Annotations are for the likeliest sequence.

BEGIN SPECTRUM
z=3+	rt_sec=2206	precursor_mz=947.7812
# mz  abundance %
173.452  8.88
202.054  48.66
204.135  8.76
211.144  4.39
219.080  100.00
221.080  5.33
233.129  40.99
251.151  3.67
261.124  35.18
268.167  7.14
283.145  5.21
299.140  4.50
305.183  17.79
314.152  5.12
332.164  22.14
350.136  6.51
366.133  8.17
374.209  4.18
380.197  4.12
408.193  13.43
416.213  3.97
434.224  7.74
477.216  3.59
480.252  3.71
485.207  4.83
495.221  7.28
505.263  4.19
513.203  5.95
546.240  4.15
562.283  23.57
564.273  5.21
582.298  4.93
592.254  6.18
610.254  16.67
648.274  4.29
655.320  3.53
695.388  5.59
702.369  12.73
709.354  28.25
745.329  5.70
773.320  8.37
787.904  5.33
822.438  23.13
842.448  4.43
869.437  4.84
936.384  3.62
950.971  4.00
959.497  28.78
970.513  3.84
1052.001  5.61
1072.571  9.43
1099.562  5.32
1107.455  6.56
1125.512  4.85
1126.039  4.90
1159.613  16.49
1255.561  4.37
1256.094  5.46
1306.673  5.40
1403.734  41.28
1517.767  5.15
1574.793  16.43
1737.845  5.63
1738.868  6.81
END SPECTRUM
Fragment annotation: 204.135 [y2], 211.144 [LP internal], 219.080 [b2], 233.129 [PY-CO internal], 251.151 [LH internal], 261.124 [PY internal], 268.167 [b3-CH4SO], 305.183 [y3], 314.152 [b3-H2O], 332.164 [b3], 350.136 [FSD internal], 366.133 [SDY internal], 374.209 [LPY internal], 408.193 [PYF internal], 416.213 [y4-H2O], 434.224 [y4], 480.252 [y9^2], 495.221 [PYFS internal], 505.263 [y5], 562.283 [y6], 610.254 [PYFSD internal], 695.388 [PFSLHL internal], 702.369 [y13^2], 709.354 [y7], 773.320 [PYFSDY internal], 787.904 [y15^2], 822.438 [y8], 869.437 [y16^2], 950.971 [y17^2], 959.497 [y9], 1052.001 [y19^2], 1072.571 [y10], 1159.613 [y11], 1306.673 [y12], 1403.734 [y13], 1517.767 [y14], 1574.793 [y15], 1737.845 [y16]
Proposed peptide: AM[Oxidation]LPYFSDYYGNPFSLHLFGAETGK
Match confidence: 99%
Molecular formula: C134H185N29O38S; Calculated monoisotopic mass: 2840.3156 Da; Precursor error: +2.2 ppm; Intensity explained: 77%; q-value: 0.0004; Protein: Cysteine desulfurase (nifS, D5RE20); Location: 20-44; Order not shown by the fragments: A1-M2, P4-F6, S7-D8, G24-K25

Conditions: Taxon: Fusobacterium nucleatum subsp. nucleatum ATCC 23726. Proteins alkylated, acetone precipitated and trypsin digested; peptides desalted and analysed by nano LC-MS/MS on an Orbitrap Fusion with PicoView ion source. Sample conditions: strain: ATCC 23726. Digestion protease: trypsin. Setup: Orbitrap Fusion, HCD.